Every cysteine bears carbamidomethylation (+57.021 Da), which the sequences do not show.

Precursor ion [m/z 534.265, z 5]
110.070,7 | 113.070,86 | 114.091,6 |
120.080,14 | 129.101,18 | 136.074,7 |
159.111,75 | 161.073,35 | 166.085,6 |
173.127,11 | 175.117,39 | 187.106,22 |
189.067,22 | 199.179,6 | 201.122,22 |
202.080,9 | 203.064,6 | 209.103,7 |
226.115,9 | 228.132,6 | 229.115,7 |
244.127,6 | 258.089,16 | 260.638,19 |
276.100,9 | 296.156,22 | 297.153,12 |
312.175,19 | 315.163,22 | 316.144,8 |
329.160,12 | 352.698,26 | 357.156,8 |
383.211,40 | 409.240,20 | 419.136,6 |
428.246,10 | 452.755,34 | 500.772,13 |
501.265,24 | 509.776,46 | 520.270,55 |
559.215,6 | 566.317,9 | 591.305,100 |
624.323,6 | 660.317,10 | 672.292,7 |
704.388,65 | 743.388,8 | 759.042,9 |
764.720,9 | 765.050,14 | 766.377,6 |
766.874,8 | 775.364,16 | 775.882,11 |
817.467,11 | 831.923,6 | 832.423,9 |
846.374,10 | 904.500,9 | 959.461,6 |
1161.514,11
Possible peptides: {"GMSVSDLADKLSTDDLNSLIAHAHR picked at isotope +1": 0.90}
Share of listed intensity explained: 77% | Bonds covered: 14 of 24 | Precursor neutral mass: 2666.289 Da (M+1 peak) | Order not fixed by the main ion series: G1-M2, S5-K10, L11-D15
Identified fragments:
175.117  y1
312.175  y2
383.211  y3
520.270  y4
260.638  y4++
591.305  y5
296.156  y5++
704.388  y6
352.698  y6++
817.467  y7
409.240  y7++
904.500  y8
452.755  y8++
509.776  y9++
566.317  y10++
831.923  y15++
764.720  y21+++
189.067  b2
276.100  b3
500.772  y9-H2O++
501.265  y9-NH3++
766.377  y14-H2O++
766.874  y14-NH3++
258.089  b3-H2O
357.156  b4-H2O
559.215  b6-H2O
672.292  b7-H2O
161.073  a2
159.111  internal-SV-CO
173.127  internal-LS-CO
187.106  internal-SV
201.122  internal-LS
202.080  internal-NS
203.064  internal-SD
209.103  internal-AH
228.132  internal-LN
229.115  internal-DL
244.127  internal-DK
315.163  internal-ADK
419.136  internal-STDD
428.246  internal-LADK
110.070  immonium H
765.050  y21+++ isotope
832.423  y15++ isotope

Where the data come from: Derived from Homo sapiens. Fragment ions were generated by HCD.